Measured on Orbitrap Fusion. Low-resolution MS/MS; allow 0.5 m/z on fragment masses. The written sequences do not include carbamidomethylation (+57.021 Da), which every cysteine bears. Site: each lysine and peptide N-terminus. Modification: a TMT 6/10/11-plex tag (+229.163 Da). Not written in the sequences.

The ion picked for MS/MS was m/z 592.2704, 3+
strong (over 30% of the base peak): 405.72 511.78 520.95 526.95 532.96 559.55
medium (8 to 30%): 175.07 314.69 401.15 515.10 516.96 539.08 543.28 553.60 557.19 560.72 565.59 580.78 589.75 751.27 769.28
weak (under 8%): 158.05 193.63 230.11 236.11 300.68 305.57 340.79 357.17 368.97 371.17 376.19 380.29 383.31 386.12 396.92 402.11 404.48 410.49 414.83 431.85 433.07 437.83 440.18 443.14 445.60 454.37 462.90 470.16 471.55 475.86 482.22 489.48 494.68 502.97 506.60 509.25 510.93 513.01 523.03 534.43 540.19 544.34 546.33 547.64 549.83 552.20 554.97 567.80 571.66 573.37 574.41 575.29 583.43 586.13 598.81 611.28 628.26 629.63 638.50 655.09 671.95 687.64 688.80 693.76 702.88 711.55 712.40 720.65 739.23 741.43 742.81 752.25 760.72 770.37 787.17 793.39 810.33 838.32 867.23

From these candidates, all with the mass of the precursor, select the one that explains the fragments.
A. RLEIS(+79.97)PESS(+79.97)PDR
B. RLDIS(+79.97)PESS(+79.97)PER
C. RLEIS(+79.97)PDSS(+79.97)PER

Option C, RLEIS(+79.97)PDSS(+79.97)PER.

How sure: probable
Runners-up: RLEIS(+79.97)PDS(+79.97)SPER [unlikely]
Marked peaks for the leading candidate: 405.72 (b(5)-H3PO4++), 559.55 (p-H3PO4+++), 511.78 (b(7)-H3PO4++), 401.15 (y(3)), 314.69 (b(3)++), 589.75 (y(10)-H3PO4++), 175.07 (y(1)), 769.28 (y(7)-H3PO4), 557.19 (y(5)-H3PO4), 867.23 (y(7)), 454.37 (b(6)-H3PO4++), 574.41 (y(9)++), 628.26 (b(3)), 470.16 (y(4)-H3PO4), 402.11 (y(3) isotope)